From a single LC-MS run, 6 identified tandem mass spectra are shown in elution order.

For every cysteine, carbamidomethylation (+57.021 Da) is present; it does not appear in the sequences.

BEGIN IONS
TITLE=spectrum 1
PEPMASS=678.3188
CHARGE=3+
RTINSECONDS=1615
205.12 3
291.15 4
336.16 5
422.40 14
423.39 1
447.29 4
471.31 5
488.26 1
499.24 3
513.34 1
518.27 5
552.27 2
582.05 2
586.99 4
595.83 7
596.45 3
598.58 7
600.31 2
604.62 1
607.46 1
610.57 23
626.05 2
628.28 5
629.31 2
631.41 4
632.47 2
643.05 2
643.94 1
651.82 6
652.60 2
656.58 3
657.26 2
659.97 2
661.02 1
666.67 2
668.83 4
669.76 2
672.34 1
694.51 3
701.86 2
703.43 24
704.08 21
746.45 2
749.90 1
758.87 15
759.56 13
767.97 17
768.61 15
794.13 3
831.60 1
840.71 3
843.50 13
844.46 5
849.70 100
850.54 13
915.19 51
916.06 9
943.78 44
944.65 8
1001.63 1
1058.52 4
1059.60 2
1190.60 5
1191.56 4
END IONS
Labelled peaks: y4 = 447.29, y5 = 518.27, y6 = 631.41, y8 = 843.50, y8++ = 422.40, y11 = 1058.52, y12++ = 598.58, y14++ = 703.43, y15++ = 767.97, y16++ = 849.70, y17++ = 915.19, y17+++ = 610.57, b2 = 205.12, b3 = 336.16, b4 = 499.24, b5 = 628.28, b11 = 1190.60, b11++ = 595.83, b13++ = 701.86, b15++ = 794.13, y14-H2O++ = 694.51, y18++ or b18++ = 943.78, b5 13C = 629.31, y6 13C = 632.47, y8 13C = 844.46, y11 13C = 1059.60, b11 13C = 1191.56
Sequences that fit: {"FGMYEPIHGSAPDIAGQDK": "almost certain, 99%"}
Explained intensity: 69%
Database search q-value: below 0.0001
Observed mass: 2031.935 Da

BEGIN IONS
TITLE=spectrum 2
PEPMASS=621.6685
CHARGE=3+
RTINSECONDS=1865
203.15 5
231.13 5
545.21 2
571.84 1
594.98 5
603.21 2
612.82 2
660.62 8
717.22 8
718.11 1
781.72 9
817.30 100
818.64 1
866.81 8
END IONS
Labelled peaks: y10++ = 603.21, y11++ = 660.62, y13++ = 781.72, y14++ = 817.30, y15++ = 866.81, b2 = 231.13, a2 = 203.15, y12++ or y6 = 717.22
Sequences that fit: {"MVAELDNPYILITDKK": "highly likely, 90%"}
Explained intensity: 93%
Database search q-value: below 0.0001
Observed mass: 1861.984 Da

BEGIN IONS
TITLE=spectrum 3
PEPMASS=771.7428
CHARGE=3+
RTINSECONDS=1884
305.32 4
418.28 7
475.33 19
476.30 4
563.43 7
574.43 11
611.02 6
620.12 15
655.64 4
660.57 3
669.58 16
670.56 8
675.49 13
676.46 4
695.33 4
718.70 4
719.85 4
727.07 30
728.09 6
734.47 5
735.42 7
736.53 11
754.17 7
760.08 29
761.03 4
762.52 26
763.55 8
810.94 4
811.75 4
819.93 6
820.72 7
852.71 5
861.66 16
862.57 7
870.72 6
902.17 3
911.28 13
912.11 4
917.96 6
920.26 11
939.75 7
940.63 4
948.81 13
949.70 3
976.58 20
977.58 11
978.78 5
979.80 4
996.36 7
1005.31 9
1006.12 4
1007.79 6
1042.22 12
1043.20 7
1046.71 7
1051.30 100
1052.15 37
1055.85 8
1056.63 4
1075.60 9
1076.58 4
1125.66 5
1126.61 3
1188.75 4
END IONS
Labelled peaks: y3 = 305.32, y4 = 418.28, y5 = 475.33, y6 = 574.43, y7 = 675.49, y8 = 762.52, y10 = 976.58, y12 = 1188.75, y20++ = 1007.79, y21++ = 1051.30, b11 = 1125.66, b11++ = 563.43, b12++ = 620.12, b13++ = 669.58, b14++ = 727.07, b16++ = 819.93, b17++ = 870.72, b18++ = 920.26, b19++ = 948.81, b20++ = 1005.31, b21++ = 1055.85, y21-H2O++ = 1042.22, b18-H2O++ = 911.28, y9 or b17-H2O++ = 861.66, y5 13C = 476.30, y7 13C = 676.46, y8 13C = 763.55, y10 13C = 977.58, b11 13C = 1126.61
Sequences that fit: {"IVSGGTDNHLMLVDVSTVGLTGK": "almost certain, 99%"}
Explained intensity: 63%
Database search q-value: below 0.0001
Observed mass: 2312.207 Da

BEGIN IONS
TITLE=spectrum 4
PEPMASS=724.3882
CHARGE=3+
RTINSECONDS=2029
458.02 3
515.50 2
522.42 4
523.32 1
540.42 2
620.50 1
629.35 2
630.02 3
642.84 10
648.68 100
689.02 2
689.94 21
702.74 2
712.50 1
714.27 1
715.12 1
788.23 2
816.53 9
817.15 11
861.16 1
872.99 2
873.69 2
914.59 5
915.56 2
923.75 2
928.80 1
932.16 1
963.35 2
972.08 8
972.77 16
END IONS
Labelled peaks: y9 = 914.59, y9++ = 458.02, y14++ = 788.23, y15++ = 816.53, y17++ = 923.75, y18++ = 972.08, y18+++ = 648.68, b11++ = 629.35, y18-H2O+++ or y18-NH3+++ = 642.84, y9 13C = 915.56
Sequences that fit: {"DLPTLGFTHFQPAQLTTVGK": "highly likely, 90%"}
Explained intensity: 65%
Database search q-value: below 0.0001
Observed mass: 2170.143 Da

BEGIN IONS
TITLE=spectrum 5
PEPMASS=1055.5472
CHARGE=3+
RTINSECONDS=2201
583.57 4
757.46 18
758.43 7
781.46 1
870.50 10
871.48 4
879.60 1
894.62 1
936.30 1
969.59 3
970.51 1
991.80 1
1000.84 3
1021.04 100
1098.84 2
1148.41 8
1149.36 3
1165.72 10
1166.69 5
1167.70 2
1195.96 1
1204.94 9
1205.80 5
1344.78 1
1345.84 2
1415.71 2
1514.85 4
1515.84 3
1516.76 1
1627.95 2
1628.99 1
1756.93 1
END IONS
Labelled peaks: y7 = 757.46, y8 = 870.50, y9 = 969.59, y11 = 1165.72, y11++ = 583.57, b13 = 1344.78, b15 = 1514.85, b16 = 1627.95, b17 = 1756.93, b20++ = 1000.84, b23++ = 1148.41, b24++ = 1204.94, y7 13C = 758.43, y8 13C = 871.48, y9 13C = 970.51, y11 13C = 1166.69, b15 13C = 1515.84, b16 13C = 1628.99
Sequences that fit: {"IIGIDLGTTNSCVAVLEGGEPVVIPNAEGNR": "highly likely, 90%"}
Explained intensity: 43%
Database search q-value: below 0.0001
Observed mass: 3163.620 Da

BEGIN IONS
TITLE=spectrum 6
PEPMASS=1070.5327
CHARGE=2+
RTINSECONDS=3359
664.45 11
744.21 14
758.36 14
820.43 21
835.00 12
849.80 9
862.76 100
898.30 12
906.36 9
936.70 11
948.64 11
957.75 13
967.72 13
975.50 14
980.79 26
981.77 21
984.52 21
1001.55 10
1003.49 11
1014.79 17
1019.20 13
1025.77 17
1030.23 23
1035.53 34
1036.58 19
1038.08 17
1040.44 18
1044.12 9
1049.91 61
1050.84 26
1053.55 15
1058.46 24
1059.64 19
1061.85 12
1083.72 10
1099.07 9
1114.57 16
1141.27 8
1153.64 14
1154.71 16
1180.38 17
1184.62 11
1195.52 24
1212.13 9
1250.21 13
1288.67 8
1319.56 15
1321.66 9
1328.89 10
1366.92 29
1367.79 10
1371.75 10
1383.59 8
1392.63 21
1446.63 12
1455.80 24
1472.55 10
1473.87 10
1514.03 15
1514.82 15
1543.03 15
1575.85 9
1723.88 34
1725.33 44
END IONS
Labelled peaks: y6 = 664.45, y8 = 820.43, y9 = 967.72, y11 = 1153.64, y16 = 1723.88, y16++ = 862.76, y18++ = 948.64, b10 = 1058.46, b15 = 1575.85, b10-H2O = 1040.44, b10 13C = 1059.64
Sequences that fit: {"DETAPIFNVADFGVVGDVFK": "almost certain, 99%"}
Explained intensity: 24%
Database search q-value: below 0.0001
Observed mass: 2139.051 Da

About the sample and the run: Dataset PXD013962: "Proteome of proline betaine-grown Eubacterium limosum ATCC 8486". Origin (species): Eubacterium limosum. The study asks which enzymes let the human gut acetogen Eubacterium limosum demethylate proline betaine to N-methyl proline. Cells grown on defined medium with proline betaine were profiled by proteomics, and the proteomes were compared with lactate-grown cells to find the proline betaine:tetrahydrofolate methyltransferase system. Sample conditions: strain: ATCC 8486; material: cells; medium: defined medium with 50 mM proline betaine; treatment: growth substrate proline betaine. Digest: trypsin. Acquisition instrument: Orbitrap Fusion. Fragment tolerance: 0.5 m/z.